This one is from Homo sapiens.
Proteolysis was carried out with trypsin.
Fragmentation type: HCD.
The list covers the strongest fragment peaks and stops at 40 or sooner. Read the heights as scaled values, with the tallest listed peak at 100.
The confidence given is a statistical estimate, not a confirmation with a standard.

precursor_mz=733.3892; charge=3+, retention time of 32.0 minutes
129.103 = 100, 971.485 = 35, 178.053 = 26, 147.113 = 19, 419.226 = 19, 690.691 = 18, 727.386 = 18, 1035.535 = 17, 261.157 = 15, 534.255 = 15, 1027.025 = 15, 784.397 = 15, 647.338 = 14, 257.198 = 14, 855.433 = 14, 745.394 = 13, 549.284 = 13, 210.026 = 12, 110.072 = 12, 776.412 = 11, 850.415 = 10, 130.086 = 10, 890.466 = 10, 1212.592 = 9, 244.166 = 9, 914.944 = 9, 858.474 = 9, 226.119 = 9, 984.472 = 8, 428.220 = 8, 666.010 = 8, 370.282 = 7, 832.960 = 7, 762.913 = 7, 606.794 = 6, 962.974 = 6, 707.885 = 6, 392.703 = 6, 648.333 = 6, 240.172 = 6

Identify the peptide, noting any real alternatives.
KKLEMDLKDLEAHIDSANK
Estimated probability: 0.99
Lower-ranked matches: nothing close

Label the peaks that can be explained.
110.072 -> imm. H; 129.103 -> b2++; 130.086 -> y1-NH3; 147.113 -> y1; 240.172 -> b2-NH3; 257.198 -> b2; 261.157 -> y2; 370.282 -> b3; 392.703 -> y7++; 419.226 -> y4; 428.220 -> y8++; 534.255 -> y5; 549.284 -> y10++; 606.794 -> y11++; 647.338 -> y6; 690.691 -> y18+++; 707.885 -> b12++; 727.386 -> y13++; 745.394 -> b6; 776.412 -> b13++; 784.397 -> y7; 832.960 -> b14++; 850.415 -> y15++; 855.433 -> y8; 858.474 -> b7; 890.466 -> b15++; 914.944 -> y16++; 962.974 -> y17-NH3++; 971.485 -> y17++; 984.472 -> y9; 1027.025 -> y18-NH3++; 1035.535 -> y18++; 1212.592 -> y11